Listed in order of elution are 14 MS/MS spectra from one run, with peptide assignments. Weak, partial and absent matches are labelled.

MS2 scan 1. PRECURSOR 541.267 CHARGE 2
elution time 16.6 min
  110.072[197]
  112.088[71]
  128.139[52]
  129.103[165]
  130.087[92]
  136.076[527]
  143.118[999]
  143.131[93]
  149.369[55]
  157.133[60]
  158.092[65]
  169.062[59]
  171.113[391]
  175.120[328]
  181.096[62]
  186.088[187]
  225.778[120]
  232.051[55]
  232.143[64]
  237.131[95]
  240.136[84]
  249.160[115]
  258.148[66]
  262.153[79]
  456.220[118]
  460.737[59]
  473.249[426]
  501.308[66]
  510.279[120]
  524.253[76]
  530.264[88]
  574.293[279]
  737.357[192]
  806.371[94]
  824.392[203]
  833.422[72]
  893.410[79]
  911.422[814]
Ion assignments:
mz,ion
175.120,y1 +R
473.249,y4 +PSN
574.293,y5 +T
737.357,y6 +Y
824.392,y7 +S
911.422,y8 +S
456.220,y8++
171.113,b2 +AV
258.148,b3 +S
158.092,y1-NH3
806.371,y7-H2O
893.410,y8-H2O
240.136,b3-H2O
143.118,a2
112.088,imm. R-NH3
136.076,imm. Y
Peptide call: AVSSYTPSNR (confidence 98%)
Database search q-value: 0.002; Stretches of unproven order: A1-V2, P7-N9

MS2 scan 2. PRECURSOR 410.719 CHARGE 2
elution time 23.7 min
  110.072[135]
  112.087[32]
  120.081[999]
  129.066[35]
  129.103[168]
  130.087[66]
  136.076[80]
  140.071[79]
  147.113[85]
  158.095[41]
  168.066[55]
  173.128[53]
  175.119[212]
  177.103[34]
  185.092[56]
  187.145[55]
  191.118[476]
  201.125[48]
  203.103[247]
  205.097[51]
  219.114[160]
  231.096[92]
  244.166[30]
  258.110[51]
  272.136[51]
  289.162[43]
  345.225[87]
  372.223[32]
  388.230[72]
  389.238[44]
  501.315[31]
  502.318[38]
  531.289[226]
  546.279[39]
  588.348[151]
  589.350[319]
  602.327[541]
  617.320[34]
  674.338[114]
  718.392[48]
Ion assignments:
mz,ion
175.119,y1 +R
345.225,y3 +LG
531.289,y5 +GE
602.327,y6 +A
219.114,b2 +AF
158.095,y1-NH3
191.118,a2
129.066,int. AG
258.110,int. AGE
112.087,imm. R-NH3
120.081,imm. F
Peptide call: AFAGELGR (confidence 25%); alternatively AFAEINR (confidence 20%); alternatively AFADALGR (confidence 10%); alternatively another sequence or form (confidence 45%)
The evidence is split between these peptides.

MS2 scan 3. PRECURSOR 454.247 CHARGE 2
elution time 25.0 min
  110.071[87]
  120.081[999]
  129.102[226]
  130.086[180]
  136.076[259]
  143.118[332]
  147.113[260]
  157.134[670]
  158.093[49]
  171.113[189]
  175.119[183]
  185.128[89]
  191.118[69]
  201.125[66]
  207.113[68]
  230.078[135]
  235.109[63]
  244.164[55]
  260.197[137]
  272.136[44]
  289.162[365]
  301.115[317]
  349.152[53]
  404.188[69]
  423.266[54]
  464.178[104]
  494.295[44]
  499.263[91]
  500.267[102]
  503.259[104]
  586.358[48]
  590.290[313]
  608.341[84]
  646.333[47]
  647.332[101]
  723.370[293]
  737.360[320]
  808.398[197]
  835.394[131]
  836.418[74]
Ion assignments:
mz,ion
147.113,y1 +K
260.197,y2 +I
423.266,y3 +Y
494.295,y4 +A
608.341,y5 +N
723.370,y6 +D
185.128,b2 +AL
129.102,y1-H2O
130.086,y1-NH3
157.134,a2
301.115,int. DNA
349.152,int. NAY
464.178,int. DNAY
136.076,imm. Y
Peptide call: ALDNAYIK (confidence 95%)
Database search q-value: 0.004; Stretches of unproven order: A1-L2

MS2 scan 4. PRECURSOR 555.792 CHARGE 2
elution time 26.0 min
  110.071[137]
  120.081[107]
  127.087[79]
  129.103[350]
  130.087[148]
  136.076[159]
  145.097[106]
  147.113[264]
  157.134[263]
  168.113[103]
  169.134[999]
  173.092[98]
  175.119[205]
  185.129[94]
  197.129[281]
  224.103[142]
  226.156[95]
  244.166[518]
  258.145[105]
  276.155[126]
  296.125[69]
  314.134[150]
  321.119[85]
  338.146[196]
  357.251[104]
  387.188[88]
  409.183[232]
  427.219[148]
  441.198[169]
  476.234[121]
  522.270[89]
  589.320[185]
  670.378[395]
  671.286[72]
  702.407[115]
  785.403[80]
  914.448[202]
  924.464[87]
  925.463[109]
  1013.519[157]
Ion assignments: nothing assigned
Peptide call: unidentified

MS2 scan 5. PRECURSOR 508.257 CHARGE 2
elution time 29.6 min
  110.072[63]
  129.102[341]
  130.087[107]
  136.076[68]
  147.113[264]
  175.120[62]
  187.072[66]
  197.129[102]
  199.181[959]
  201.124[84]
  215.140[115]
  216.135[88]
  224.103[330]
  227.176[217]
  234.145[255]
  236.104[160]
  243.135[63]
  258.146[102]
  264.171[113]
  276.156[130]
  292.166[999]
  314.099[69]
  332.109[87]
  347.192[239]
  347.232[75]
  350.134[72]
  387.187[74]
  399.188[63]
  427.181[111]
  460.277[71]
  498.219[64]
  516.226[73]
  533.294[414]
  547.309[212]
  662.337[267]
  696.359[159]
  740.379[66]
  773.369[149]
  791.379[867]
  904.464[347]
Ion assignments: nothing assigned
Peptide call: none found

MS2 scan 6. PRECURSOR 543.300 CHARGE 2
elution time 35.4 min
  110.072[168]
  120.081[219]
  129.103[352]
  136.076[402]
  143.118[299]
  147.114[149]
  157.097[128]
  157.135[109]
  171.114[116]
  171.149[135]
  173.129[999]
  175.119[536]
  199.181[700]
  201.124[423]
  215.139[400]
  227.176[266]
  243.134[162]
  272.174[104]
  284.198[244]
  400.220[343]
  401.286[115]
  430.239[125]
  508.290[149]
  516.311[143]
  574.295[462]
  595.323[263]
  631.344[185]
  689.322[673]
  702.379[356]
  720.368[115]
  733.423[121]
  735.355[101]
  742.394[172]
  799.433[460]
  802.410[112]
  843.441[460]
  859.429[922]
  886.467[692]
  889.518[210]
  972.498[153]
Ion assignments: nothing assigned
Peptide call: unassigned
Several fragments fit a peptide of similar m/z: TVSPADDILR/2 at m/z 543.79, with y1 175.119, b2 201.124, y3 401.286, y4 516.311, y5 631.344, y6 702.379, y7 799.433, y8 886.467

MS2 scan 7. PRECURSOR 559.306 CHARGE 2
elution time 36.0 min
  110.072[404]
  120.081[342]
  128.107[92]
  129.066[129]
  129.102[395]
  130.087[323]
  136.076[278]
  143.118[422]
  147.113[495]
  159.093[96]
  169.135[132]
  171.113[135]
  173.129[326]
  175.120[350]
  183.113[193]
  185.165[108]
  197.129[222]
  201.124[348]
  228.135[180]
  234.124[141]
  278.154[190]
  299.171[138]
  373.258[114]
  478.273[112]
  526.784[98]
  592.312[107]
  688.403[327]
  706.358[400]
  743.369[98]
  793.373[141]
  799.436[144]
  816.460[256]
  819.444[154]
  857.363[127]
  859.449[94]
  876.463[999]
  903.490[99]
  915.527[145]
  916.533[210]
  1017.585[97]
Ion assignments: nothing assigned
Peptide call: unknown

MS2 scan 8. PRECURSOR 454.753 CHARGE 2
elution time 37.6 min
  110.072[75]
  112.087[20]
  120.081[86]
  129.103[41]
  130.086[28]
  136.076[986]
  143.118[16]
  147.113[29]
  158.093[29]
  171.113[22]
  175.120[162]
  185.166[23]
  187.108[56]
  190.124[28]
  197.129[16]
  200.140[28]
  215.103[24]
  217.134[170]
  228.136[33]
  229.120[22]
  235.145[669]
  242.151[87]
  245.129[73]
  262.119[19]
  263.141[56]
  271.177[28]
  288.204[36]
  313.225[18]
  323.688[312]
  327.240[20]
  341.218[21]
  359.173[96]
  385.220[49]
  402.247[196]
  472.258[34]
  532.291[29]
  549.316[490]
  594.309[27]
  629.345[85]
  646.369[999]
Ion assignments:
mz,ion
175.120,y1 +R
288.204,y2 +L
402.247,y3 +N
549.316,y4 +F
646.369,y5 +P
323.688,y5++
263.141,b2 +YV
158.093,y1-NH3
271.177,y2-NH3
385.220,y3-NH3
532.291,y4-NH3
629.345,y5-NH3
245.129,b2-H2O
235.145,a2
197.129,int. VP
200.140,int. NL-CO
228.136,int. NL
262.119,int. FN
359.173,int. PFN
472.258,int. PFNL
112.087,imm. R-NH3
120.081,imm. F
136.076,imm. Y
Peptide call: YVPFNLR (confidence 90%)
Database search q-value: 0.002; Stretches of unproven order: Y1-V2

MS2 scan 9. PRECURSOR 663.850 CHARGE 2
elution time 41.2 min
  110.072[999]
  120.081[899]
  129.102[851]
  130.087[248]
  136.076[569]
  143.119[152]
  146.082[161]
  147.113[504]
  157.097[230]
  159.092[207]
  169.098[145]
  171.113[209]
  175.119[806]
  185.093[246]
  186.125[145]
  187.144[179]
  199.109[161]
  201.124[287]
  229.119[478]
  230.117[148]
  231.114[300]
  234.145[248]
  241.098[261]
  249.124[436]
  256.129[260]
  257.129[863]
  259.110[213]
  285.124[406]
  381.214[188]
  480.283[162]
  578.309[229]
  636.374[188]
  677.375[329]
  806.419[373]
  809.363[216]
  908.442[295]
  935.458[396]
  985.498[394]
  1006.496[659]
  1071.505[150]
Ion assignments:
mz,ion
175.119,y1 +R
985.498,y8
229.119,b2 +VE
1006.496,b9-NH3
201.124,a2
Peptide call: VELPENLEVER (confidence 60%); alternatively another sequence or form (confidence 40%)

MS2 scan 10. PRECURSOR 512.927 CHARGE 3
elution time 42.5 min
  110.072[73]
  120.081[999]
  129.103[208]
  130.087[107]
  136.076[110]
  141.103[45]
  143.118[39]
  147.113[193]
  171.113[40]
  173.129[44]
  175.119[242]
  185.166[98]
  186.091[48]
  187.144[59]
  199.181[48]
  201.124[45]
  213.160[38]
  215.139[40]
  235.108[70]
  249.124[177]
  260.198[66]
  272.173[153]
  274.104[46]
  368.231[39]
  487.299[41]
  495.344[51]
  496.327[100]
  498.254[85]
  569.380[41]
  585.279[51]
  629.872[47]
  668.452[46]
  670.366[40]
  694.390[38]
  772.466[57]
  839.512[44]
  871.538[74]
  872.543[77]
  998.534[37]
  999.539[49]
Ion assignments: nothing assigned
Peptide call: unknown

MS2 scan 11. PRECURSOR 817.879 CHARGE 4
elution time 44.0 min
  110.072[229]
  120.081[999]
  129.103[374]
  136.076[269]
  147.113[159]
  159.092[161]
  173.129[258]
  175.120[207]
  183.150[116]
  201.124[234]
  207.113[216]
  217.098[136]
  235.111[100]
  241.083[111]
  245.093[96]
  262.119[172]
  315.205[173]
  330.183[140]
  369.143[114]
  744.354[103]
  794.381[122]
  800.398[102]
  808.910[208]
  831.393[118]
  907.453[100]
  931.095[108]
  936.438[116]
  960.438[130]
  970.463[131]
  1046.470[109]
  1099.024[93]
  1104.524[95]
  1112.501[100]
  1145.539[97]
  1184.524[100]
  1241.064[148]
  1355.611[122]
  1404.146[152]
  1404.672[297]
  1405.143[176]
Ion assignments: nothing assigned
Peptide call: none found

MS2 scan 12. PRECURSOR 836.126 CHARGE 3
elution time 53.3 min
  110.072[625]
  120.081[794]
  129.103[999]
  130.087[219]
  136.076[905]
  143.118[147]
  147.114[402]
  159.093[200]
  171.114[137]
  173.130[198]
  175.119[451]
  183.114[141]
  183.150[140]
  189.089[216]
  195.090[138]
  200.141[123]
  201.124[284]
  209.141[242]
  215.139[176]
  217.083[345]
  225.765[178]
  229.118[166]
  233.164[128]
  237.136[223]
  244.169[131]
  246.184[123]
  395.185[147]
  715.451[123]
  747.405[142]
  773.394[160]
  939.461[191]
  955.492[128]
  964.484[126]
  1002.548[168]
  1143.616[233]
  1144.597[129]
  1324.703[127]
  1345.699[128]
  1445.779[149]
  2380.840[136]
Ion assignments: nothing assigned
Peptide call: no confident match

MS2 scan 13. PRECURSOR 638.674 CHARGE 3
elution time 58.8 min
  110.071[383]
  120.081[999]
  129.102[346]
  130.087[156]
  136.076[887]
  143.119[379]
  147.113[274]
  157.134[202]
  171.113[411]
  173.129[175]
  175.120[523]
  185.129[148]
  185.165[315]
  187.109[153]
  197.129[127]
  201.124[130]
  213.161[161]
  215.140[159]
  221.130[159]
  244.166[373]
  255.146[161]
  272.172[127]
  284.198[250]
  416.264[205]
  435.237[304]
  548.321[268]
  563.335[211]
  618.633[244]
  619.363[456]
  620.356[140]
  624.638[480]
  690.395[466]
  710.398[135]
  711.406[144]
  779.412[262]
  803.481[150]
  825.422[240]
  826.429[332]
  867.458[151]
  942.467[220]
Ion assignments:
mz,ion
147.113,y1 +K
244.166,y2 +P
779.412,b7
942.467,b8 +Y
129.102,y1-H2O
130.087,y1-NH3
110.071,imm. H
136.076,imm. Y
Peptide call: TQHIDLAYLLM[+15.9949]NAGLPK (confidence 50%); alternatively another sequence or form (confidence 50%)

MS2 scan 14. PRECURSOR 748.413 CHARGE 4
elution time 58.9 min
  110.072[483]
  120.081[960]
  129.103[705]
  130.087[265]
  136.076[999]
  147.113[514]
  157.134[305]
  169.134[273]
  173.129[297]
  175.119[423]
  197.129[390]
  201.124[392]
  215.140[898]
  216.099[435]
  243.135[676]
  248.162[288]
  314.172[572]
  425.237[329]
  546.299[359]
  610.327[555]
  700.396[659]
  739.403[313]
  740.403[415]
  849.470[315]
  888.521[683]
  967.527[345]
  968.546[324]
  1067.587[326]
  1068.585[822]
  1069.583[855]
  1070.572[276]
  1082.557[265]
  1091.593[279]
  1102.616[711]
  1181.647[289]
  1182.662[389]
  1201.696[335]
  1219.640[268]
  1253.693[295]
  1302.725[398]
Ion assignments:
mz,ion
147.113,y1 +K
248.162,y2 +T
968.546,y28+++
216.099,b2 +SQ
1067.587,b10
1181.647,b11 +N
129.103,y1-H2O
130.087,y1-NH3
1082.557,y22-NH3++
849.470,b8-H2O
425.237,b8-H2O++
739.403,b14-NH3++
110.072,imm. H
Peptide call: SQPIRVEGLSNLSLVDIAAGGWHSAALTK (confidence 60%); alternatively another sequence or form (confidence 40%)

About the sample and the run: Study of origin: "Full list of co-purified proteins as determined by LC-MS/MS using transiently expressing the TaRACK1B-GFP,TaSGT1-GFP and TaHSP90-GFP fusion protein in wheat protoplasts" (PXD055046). Sample: Triticum aestivum. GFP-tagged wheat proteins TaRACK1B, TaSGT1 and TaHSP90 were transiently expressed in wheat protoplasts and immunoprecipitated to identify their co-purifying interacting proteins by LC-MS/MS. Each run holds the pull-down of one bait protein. Protoplasts harvested 16 h after transfection, lysed, immunoprecipitated on beads, glycine elution; SDS lysis, overnight trypsin digestion, C18 desalting; nanoLC (Easy nLC) Q Exactive LC-MS/MS, data-dependent acquisition. Experimental condition: material: protoplasts; genotype: transient expression of TaSGT1-GFP; treatment: bait TaSGT1-GFP; time: 16 h after transfection; extract: immunoprecipitation eluate. Digestion: trypsin. The data were collected using HCD fragmentation.